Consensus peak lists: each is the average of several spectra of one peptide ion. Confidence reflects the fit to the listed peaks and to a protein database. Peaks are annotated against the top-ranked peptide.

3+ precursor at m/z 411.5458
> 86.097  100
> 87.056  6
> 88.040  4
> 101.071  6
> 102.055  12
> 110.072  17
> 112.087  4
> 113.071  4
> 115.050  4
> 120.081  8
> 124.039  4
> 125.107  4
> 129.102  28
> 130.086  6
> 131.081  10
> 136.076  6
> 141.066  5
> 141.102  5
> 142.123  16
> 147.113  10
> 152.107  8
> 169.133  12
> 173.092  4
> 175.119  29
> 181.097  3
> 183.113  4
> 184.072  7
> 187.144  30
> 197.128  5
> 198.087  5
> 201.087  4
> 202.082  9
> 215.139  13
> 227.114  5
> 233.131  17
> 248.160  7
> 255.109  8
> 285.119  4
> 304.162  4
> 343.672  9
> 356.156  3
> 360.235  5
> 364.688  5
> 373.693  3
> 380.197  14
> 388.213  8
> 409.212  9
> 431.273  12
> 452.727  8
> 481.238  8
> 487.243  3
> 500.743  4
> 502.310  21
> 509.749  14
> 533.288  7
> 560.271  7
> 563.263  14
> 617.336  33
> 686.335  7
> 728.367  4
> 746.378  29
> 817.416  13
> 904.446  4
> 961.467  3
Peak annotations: 360.235 is y3+ +KRG, 431.273 is y4+ +A, 502.310 is y5+ +A, 617.336 is y6+ +D, 746.378 is y7+ +E, 373.693 is y7++, 817.416 is y8+ +A, 409.212 is y8++, 904.446 is y9+ +S, 452.727 is y9++, 961.467 is y10+ +G, 481.238 is y10++, 509.749 is y11++ +G, 560.271 is y12++ +T, 215.139 is b2+ +LT, 728.367 is y7-H2O+, 364.688 is y7-H2O++, 500.743 is y11-H2O++, 197.128 is b2-H2O+, 187.144 is a2+, 87.056 is int GG-CO, 115.050 is int GG, 173.092 is int AE-CO, 184.072 is int GGS-H2O, 201.087 is int AE, 202.082 is int GGS, 86.097 is Imm-L/I, 88.040 is Imm-D, 102.055 is Imm-E, 112.087 is Imm-R-NH3
Possible sequences:
#1 LTGGSAEDAAKRG 0.99
Mods: none
Calculated monoisotopic mass: 1231.6157 Da
Backbone bonds with an ion: 10 of 12
Source protein: 2-dehydro-3-deoxygluconokinase (kdgK, P37647)
Protein's organism: Escherichia coli

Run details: Sample origin: Escherichia coli. MS/MS fragmentation: HCD.